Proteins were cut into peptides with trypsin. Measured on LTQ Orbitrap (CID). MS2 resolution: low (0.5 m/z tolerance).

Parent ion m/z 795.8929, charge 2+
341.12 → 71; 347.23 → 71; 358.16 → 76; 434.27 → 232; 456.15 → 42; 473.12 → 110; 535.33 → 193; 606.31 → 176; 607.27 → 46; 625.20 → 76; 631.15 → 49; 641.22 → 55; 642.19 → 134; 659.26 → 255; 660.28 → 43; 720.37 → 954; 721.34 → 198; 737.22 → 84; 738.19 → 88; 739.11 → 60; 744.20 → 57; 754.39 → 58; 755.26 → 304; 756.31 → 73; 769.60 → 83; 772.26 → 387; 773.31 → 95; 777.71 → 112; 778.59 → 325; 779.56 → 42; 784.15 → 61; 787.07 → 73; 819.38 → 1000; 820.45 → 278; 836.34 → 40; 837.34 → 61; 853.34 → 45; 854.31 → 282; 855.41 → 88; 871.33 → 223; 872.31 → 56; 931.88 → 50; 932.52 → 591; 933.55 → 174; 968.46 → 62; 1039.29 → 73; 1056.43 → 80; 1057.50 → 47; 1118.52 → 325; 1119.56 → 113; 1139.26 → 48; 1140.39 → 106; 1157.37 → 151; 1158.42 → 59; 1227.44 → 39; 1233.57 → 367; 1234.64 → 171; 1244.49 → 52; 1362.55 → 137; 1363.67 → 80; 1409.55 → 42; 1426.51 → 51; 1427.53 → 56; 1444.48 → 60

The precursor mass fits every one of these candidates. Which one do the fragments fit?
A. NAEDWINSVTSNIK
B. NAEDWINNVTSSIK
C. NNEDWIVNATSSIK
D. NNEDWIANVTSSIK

Answer C: NNEDWIVNATSSIK. For the b and y ions, the match counts are 2 for A, 8 for B, 20 for C and 17 for D.

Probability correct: 99%
Annotated peaks:
| m/z | ion |
|---|---|
| 347.23 | y3+ |
| 434.27 | y4+ |
| 535.33 | y5+ |
| 606.31 | y6+ |
| 720.37 | y7+ |
| 819.38 | y8+ |
| 932.52 | y9+ |
| 1118.52 | y10+ |
| 1233.57 | y11+ |
| 1362.55 | y12+ |
| 358.16 | b3+ |
| 473.12 | b4+ |
| 659.26 | b5+ |
| 772.26 | b6+ |
| 871.33 | b7+ |
| 1056.43 | b9+ |
| 1157.37 | b10+ |
| 1244.49 | b11+ |
| 1444.48 | b13+ |
| 341.12 | b3-NH3+ |
| 456.15 | b4-NH3+ |
| 641.22 | b5-H2O+ |
| 642.19 | b5-NH3+ |
| 754.39 | b6-H2O+ |
| 755.26 | b6-NH3+ |
| 853.34 | b7-H2O+ |
| 854.31 | b7-NH3+ |
| 968.46 | b8-NH3+ |
| 1140.39 | b10-NH3+ |
| 1227.44 | b11-NH3+ |
| 1426.51 | b13-H2O+ |
| 1427.53 | b13-NH3+ |
| 631.15 | a5+ |
| 744.20 | a6+ |
| 607.27 | y6+ isotope |
| 660.28 | b5+ isotope |
| 721.34 | y7+ isotope |
| 756.31 | b6-NH3+ isotope |
| 773.31 | b6+ isotope |
| 820.45 | y8+ isotope |
| 855.41 | b7-NH3+ isotope |
| 872.31 | b7+ isotope |
| 933.55 | y9+ isotope |
| 1057.50 | b9+ isotope |
| 1119.56 | y10+ isotope |
| 1158.42 | b10+ isotope |
| 1234.64 | y11+ isotope |
| 1363.67 | y12+ isotope |